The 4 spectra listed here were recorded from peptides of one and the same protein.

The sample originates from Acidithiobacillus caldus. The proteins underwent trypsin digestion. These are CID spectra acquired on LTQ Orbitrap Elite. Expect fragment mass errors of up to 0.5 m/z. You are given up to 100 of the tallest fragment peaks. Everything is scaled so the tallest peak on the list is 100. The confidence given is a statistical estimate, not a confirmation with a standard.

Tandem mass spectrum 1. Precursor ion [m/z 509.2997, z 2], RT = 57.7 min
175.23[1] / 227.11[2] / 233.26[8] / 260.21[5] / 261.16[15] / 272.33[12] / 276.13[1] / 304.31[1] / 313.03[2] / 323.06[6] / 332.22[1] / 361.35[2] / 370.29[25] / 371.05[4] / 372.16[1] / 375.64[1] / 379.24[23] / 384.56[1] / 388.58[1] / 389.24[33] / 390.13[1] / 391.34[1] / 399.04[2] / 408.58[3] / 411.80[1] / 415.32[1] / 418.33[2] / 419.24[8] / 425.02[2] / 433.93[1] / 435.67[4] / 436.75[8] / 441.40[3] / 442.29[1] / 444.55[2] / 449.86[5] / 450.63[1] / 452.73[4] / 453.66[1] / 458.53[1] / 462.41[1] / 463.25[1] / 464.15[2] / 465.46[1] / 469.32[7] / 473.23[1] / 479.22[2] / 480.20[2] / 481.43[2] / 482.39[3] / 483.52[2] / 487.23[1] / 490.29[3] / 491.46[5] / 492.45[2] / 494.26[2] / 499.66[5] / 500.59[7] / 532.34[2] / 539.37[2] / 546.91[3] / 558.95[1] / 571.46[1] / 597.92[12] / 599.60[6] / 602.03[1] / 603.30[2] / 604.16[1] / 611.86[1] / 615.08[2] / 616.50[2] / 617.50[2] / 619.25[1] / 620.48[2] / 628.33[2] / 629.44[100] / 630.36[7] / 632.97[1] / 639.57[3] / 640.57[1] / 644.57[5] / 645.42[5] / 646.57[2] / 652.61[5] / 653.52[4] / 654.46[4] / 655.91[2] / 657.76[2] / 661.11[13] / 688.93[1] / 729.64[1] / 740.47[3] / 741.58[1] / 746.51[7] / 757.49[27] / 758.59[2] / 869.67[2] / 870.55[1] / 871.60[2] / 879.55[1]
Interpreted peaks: 272.33 y2, 419.24 y3, 629.44 y5, 757.49 y6, 379.24 y6++, 261.16 b2, 389.24 b3, 746.51 b6, 740.47 y6-NH3, 469.32 b4-NH3, 233.26 a2, 390.13 b3 iso1, 630.36 y5 iso1, 741.58 y6-NH3 iso1, 758.59 y6 iso1
Putative peptide: LFQPLFPR (firm)

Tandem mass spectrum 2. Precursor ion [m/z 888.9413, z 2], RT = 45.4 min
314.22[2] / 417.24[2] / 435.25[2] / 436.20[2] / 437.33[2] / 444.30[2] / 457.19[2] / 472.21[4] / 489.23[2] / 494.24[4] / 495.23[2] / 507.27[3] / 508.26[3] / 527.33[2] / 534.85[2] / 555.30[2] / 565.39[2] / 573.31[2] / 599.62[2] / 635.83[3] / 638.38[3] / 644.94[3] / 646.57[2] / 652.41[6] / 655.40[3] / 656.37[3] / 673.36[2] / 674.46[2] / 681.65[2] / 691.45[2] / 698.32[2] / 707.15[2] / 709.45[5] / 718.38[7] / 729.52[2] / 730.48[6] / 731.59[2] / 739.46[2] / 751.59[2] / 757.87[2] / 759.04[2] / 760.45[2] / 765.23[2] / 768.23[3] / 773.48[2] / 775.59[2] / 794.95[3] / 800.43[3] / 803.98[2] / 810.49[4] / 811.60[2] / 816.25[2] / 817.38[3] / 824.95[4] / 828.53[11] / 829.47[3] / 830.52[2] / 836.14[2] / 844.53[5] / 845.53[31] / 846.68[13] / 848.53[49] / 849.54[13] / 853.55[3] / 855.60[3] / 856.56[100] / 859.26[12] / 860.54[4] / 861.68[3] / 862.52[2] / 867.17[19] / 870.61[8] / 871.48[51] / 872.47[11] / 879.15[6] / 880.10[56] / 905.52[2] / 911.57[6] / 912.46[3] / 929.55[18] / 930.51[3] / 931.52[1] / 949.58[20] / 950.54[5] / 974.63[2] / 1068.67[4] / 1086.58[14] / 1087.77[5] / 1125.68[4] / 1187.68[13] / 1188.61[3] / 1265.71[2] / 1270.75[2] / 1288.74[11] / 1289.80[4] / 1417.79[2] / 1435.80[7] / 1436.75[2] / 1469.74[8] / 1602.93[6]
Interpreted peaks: 494.24 y4, 565.39 y5, 652.41 y6, 848.53 y8, 949.58 y9, 1086.58 y10, 1187.68 y11, 1288.74 y12, 644.94 y12++, 1435.80 y13, 853.55 y16++, 489.23 b5, 691.45 b7, 828.53 b8, 929.55 b9, 1125.68 b11, 1602.93 b16, 1068.67 y10-H2O, 573.31 b6-NH3, 810.49 b8-H2O, 911.57 b9-H2O, 1469.74 b15-H2O, 880.10 prec-H2O++, 495.23 y4 iso1, 811.60 b8-H2O iso1, 829.47 b8 iso1, 849.54 y8 iso1, 930.51 b9 iso1, 950.54 y9 iso1, 1087.77 y10 iso1, 1188.61 y11 iso1, 1289.80 y12 iso1, 1436.75 y13 iso1
Putative peptide: AGNVFTTHTPVSAGFDR (firm)

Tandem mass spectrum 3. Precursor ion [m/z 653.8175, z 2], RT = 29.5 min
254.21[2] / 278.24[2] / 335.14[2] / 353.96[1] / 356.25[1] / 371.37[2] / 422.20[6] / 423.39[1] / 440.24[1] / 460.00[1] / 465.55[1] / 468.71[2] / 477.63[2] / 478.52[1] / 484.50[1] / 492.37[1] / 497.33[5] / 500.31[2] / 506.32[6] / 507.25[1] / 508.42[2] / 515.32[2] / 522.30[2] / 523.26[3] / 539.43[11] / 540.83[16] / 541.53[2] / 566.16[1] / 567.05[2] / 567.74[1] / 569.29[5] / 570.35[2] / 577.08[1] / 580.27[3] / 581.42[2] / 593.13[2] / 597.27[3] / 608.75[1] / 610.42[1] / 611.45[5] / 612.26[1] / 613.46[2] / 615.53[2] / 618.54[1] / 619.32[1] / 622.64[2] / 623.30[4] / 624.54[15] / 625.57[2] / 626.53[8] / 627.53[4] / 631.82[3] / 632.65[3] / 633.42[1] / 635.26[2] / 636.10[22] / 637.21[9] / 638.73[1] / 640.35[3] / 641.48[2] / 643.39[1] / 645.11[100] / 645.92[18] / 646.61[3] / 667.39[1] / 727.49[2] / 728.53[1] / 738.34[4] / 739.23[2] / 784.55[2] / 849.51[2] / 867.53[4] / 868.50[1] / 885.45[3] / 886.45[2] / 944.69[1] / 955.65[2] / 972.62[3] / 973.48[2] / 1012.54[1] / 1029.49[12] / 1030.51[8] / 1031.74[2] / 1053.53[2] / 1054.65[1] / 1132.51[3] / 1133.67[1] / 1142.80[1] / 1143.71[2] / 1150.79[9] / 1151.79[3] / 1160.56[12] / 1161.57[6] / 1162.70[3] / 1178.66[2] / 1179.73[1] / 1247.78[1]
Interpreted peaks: 335.14 y3, 523.26 y5, 580.27 y6, 738.34 y8, 1053.53 y10, 569.29 b4, 640.35 b5, 784.55 b7, 885.45 b8, 972.62 b9, 1029.49 b10, 1160.56 b11, 849.51 y9-H2O, 623.30 b5-NH3, 645.11 prec-H2O++, 570.35 b4 iso1, 641.48 b5 iso1, 739.23 y8 iso1, 886.45 b8 iso1, 973.48 b9 iso1, 1030.51 b10 iso1, 1054.65 y10 iso1, 1161.57 b11 iso1
Putative peptide: RPWEASGTSGMK (firm)

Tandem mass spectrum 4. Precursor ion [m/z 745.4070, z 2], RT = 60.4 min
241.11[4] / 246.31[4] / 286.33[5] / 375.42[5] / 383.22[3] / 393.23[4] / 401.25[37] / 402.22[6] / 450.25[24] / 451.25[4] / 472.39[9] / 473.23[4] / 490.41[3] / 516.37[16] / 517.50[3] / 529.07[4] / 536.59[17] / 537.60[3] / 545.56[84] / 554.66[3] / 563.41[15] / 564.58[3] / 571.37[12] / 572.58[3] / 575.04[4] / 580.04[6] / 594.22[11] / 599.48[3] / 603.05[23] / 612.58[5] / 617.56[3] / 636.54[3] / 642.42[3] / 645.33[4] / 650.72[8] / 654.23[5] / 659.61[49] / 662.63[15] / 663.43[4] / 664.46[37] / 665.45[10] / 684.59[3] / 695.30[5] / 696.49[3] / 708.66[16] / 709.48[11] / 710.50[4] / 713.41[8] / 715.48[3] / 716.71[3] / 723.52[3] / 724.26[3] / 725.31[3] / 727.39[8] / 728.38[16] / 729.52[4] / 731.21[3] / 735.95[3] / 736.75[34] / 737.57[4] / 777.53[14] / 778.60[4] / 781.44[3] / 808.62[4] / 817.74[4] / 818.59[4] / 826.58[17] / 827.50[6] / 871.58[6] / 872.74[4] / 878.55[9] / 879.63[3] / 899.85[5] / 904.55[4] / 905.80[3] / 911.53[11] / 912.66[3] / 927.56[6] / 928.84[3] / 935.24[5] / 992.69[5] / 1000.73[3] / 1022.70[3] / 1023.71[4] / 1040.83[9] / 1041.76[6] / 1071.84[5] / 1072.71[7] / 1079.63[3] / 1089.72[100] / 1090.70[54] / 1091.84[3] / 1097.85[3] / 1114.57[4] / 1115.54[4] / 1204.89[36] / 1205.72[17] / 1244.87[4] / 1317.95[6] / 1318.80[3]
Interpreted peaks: 246.31 y2, 393.23 y3, 450.25 y4, 563.41 y5, 664.46 y6, 777.53 y7, 878.55 y8, 992.69 y9, 1089.72 y10, 545.56 y10++, 1204.89 y11, 603.05 y11++, 659.61 y12++, 286.33 b3, 401.25 b4, 713.41 b7, 826.58 b8, 927.56 b9, 1040.83 b10, 1244.87 b12, 1072.71 y10-NH3, 536.59 y10-H2O++, 383.22 b4-H2O, 1022.70 b10-H2O, 1023.71 b10-NH3, 1079.63 b11-H2O, 594.22 b6-H2O or y11-H2O++, 736.75 prec-H2O++, 402.22 b4 iso1, 451.25 y4 iso1, 564.58 y5 iso1, 665.45 y6 iso1, 778.60 y7 iso1, 827.50 b8 iso1, 879.63 y8 iso1, 1041.76 b10 iso1, 1090.70 y10 iso1, 1205.72 y11 iso1
Putative peptide: TALDPNTLTLGFAR (firm)

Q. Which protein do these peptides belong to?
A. Alpha-glucan phosphorylase (BAE27_13410, A0A1E7YJX5).

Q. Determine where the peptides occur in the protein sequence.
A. AGNVFTTHTPVSAGFDR (305-321), LFQPLFPR (387-394), TALDPNTLTLGFAR (489-502), RPWEASGTSGMK (594-605).

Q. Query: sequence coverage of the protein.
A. 51 of 841 residues (6%).